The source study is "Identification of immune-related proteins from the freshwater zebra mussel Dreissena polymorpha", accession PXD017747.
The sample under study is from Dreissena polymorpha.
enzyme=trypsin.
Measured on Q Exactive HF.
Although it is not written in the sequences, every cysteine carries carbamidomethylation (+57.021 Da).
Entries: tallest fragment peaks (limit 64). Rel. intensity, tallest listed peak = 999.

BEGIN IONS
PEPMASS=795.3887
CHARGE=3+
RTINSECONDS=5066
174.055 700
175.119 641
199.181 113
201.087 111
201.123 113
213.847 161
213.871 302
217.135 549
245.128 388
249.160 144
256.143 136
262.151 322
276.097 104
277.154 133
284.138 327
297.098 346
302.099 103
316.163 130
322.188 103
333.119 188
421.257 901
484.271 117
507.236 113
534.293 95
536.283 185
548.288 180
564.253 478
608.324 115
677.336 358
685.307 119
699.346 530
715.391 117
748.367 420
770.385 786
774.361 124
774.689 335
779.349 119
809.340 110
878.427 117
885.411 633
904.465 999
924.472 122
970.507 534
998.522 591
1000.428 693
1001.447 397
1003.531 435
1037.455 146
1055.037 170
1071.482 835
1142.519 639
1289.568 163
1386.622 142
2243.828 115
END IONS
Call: GW[Dioxidation]GIIRPWPFAADDAYDVFR
Reliability: 0.90
Elemental formula: C113H154N28O30
Theoretical neutral mass: 2383.1386 Da
Mass error: +2.4 ppm
Intensity explained: 55%
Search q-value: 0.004
From protein: Uncharacterized protein (DPMN_108715, A0A9D4K9F4)
Residues: 672-691
Protein's organism: Dreissena polymorpha
Annotated peaks:
ion	m/z
y(3)	421.257
y(9)	1071.482
y(6)	770.385
y(8)	1000.428
y(1)	175.119
y(10)	1142.519
y(7)	885.411
b(8)	998.522
int. PF-28	217.135
y(5)	699.346
int. PF	245.128
int. PW	284.138
b(3)	333.119
y(4)	536.283
b(9)(2+)	548.288
y(18)(2+)	1055.037
y(11)	1289.568
y(12)	1386.622
int. PW-28	256.143
int. PFA	316.163
y(12)-17(2+)	685.307
b(6)	715.391
b(2)	276.097
y(2)	322.188
int. ADD	302.099